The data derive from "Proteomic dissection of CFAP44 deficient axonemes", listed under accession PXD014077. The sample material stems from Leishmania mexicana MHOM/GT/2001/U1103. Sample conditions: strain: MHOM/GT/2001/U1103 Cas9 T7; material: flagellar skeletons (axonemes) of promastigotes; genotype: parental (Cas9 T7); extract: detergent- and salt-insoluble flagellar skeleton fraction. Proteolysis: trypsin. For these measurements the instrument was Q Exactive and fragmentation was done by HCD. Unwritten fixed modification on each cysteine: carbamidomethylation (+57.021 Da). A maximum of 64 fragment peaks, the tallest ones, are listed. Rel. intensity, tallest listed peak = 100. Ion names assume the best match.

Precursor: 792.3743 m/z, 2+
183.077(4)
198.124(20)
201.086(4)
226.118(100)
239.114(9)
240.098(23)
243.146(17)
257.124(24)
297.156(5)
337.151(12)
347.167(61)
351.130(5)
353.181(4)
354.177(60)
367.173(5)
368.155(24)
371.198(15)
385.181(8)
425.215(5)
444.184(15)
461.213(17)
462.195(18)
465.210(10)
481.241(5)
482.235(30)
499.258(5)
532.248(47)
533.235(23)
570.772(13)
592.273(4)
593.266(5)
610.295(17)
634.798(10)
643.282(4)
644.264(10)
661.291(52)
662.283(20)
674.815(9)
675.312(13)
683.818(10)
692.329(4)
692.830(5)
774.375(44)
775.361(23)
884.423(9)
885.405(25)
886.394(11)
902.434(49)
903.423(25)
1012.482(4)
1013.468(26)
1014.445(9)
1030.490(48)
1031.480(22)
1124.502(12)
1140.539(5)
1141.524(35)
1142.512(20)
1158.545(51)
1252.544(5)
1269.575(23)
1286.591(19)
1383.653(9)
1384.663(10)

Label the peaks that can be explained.
226.118 [internal-PQ], 347.167 [y3], 354.177 [internal-PQQ], 661.291 [y6], 1158.545 [y10], 902.434 [y8], 1030.490 [y9], 532.248 [y5], 774.375 [y7], 1141.524 [y10-NH3], 482.235 [internal-PQQQ], 1013.468 [y9-NH3], 885.405 [y8-NH3], 257.124 [internal-QQ], 1269.575 [y11-NH3], 198.124 [internal-PQ-CO], 1286.591 [y11], 461.213 [y4], 610.295 [internal-PQQQQ], 444.184 [y4-NH3], 570.772 [y10-H2O(2+)], 1384.663 [y12 iso1], 644.264 [y6-NH3], 683.818 [y12-NH3(2+)], 634.798 [y11-H2O(2+)], 1383.653 [y12], 884.423 [y8-H2O], 385.181 [internal-QQQ], 1140.539 [y10-H2O], 297.156 [internal-APQ], 692.830 [y12(2+) iso1], 425.215 [internal-APQQ], 1012.482 [y9-H2O], 183.077 [b2-H2O], 692.329 [y12(2+)], 643.282 [y6-H2O], 201.086 [b2]

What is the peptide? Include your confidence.
(+42.01)-SAPQQQQLEANGDR
Confidence: 0.99

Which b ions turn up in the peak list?
b2.

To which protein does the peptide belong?
Uncharacterized protein (LMXM_22_0730, E9AVQ7), residues 2 to 15.

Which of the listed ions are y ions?
y3, y4, y5, y6, y7, y8, y9, y10, y11 and y12.

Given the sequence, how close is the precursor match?
The theoretical value, m/z 792.3741, yields a relative error of +0.3 ppm.